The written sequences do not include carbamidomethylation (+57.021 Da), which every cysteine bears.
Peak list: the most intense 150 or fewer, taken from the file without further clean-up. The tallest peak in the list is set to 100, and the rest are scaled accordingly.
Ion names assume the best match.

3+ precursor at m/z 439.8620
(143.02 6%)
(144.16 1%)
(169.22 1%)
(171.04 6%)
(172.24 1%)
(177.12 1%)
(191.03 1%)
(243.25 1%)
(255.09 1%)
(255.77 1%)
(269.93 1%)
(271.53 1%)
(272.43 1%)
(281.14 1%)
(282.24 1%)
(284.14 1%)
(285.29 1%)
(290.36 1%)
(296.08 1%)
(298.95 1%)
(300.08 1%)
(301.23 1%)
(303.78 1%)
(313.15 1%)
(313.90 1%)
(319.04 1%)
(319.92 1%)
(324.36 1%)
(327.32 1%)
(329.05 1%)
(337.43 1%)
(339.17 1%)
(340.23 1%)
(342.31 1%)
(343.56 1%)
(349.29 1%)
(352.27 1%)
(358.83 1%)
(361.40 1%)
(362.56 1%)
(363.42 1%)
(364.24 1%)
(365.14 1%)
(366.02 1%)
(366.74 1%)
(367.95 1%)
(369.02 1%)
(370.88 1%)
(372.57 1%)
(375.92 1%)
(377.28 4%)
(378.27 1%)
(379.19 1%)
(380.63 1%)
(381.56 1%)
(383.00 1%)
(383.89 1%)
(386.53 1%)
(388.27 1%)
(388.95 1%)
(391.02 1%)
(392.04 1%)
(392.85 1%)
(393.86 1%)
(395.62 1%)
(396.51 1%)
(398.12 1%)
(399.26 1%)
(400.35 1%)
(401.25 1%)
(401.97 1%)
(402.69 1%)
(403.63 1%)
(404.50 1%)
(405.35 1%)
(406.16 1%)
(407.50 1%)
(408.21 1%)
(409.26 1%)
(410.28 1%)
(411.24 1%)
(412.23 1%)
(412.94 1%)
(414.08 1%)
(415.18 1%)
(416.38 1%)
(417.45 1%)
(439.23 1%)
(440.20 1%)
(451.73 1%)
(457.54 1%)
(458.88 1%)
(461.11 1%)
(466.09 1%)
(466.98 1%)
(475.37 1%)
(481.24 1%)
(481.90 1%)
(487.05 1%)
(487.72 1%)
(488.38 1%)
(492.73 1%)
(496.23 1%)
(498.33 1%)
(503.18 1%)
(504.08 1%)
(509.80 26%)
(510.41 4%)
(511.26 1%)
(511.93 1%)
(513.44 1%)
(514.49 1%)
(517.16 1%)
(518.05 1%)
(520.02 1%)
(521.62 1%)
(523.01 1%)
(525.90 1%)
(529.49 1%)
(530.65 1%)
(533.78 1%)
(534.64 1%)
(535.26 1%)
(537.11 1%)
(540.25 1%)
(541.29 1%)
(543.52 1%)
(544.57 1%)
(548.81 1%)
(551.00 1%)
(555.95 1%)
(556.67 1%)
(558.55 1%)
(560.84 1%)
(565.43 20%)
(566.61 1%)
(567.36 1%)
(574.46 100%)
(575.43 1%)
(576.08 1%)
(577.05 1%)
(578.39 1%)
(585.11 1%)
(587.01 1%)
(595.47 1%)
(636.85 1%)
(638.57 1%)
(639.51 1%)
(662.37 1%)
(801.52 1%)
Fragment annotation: 509.80 y8^2, 574.46 y9^2 +E, 171.04 b2 +GL, 565.43 y9-H2O^2, 377.28 y9-H2O^3, 143.02 a2
Leading candidate: GLEGCYPHCPK
Estimated confidence: 0.90
Close rivals: none found
Modifications: only the fixed ones
Formula: C56H84N16O17S2
Mass error: -0.0 ppm
Explained intensity: 77%
Bonds covered: 2 of 10
From protein: VWFD domain-containing protein (MUC5ACL, A0A8V0ZTK4)
Protein positions: 1152-1162

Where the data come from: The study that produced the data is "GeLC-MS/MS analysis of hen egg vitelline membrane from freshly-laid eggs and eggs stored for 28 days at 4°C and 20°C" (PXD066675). The material is from Gallus gallus. Sample conditions: strain: Lohmann Tradition laying hens; material: egg vitelline membrane; time: 0 days (freshly laid); treatment: none (freshly laid). Cleavage enzyme: trypsin. For these measurements the instrument was LTQ Orbitrap Velos. The fragment scans are low resolution (about ±0.5 m/z).